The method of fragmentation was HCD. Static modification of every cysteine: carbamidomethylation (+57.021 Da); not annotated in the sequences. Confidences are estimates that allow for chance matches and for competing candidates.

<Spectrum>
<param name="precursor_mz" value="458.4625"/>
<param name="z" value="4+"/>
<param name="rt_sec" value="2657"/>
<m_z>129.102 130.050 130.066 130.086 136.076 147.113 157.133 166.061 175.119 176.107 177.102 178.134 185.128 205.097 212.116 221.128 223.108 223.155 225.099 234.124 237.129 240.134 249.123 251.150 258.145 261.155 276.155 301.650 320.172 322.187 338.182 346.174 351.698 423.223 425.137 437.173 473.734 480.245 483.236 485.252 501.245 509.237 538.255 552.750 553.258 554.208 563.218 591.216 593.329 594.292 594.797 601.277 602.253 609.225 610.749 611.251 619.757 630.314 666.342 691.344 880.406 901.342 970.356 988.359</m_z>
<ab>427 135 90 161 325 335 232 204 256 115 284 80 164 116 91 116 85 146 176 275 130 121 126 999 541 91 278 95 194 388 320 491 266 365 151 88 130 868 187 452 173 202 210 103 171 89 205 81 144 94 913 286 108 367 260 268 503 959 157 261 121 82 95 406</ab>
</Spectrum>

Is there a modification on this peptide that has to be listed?
No, there is none to report.

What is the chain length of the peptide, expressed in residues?
Length: 16 residues.

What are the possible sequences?
* LHSYEPSHDGDLGFEK (99%)

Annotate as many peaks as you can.
mz,ion
129.102,y1-H2O+
130.066,y2-NH3++
130.086,y1-NH3+
136.076,imm Y
147.113,y1+
177.102,int GF-CO
205.097,int GF
212.116,y3++
223.155,a2+
225.099,int HS
251.150,b2+
258.145,y2-H2O+
276.155,y2+
320.172,b3-H2O+
338.182,b3+
423.223,y3+
480.245,y4+
483.236,b4-H2O+
501.245,b4+
509.237,y9++
552.750,y10++
593.329,y5+
601.277,y11++
609.225,int PSHDGD
610.749,b11-H2O++
611.251,b11-H2O++ M+1
619.757,b11++
880.406,y8+

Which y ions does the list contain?
y1, y2, y3, y4, y5, y8, y9, y10 and y11.

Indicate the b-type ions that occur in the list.
b2, b3, b4 and b11.

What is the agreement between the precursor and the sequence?
Calculated m/z 458.4628 implies an error of -0.6 ppm.